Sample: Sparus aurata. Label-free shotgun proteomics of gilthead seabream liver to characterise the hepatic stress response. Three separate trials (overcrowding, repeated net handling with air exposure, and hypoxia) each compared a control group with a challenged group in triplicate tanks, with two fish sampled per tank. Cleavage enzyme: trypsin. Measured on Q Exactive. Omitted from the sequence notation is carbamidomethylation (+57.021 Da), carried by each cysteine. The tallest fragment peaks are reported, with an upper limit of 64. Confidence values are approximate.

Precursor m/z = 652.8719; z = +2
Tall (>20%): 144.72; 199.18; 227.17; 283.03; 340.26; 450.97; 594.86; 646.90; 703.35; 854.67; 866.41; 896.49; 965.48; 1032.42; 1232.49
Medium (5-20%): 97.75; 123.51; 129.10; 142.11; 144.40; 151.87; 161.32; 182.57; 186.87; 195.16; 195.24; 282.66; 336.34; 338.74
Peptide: ILIEISSRM(ox)AR, probability 60%
Explained peaks: 199.18 is a2+ | 227.17 is b2+ | 340.26 is b3+ | 965.48 is y8+